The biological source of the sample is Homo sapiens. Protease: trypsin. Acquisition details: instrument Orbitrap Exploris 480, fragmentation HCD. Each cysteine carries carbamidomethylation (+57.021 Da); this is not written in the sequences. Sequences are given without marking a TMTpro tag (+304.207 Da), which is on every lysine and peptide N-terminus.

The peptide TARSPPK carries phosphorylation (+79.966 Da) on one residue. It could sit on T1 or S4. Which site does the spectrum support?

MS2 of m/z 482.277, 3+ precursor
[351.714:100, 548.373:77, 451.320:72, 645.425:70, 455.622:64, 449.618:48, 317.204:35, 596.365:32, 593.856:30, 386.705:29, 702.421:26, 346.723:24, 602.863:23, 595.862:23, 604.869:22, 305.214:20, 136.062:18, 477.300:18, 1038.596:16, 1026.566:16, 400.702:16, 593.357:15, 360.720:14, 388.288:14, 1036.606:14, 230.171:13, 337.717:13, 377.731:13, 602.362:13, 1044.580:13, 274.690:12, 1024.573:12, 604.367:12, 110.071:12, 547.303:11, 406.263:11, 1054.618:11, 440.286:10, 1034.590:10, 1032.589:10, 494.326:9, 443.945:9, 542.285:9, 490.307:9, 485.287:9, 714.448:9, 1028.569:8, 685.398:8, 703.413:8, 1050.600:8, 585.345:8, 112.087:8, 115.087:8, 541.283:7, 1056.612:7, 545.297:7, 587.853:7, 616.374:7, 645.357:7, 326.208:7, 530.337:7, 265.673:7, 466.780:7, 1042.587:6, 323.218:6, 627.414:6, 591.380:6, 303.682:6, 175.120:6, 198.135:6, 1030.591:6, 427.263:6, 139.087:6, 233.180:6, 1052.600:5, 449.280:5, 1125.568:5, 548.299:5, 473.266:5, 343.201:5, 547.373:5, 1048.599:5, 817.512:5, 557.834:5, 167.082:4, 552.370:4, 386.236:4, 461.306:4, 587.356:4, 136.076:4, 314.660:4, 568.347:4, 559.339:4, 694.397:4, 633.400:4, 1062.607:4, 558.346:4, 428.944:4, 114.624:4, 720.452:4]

TARS(ph)PPK, modified at S4. The ions b3 2+ at 317.204, b1 at 406.263 and b2 at 477.300 fit S4 and not T1.

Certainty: 99%
Peak annotations:
112.087 Imm-R-NH3
274.690 y2 2+
305.214 tag ion
317.204 b3 2+
323.218 y3 2+
351.714 b4-H3PO4 2+
400.702 b4 2+
406.263 b1
449.618 prec-H3PO4 3+
451.320 y1
477.300 b2
548.373 y2
616.374 b3-NH3
627.414 y3-H2O
633.400 b3
645.425 y3
702.421 b4-H3PO4
714.448 y4-H3PO4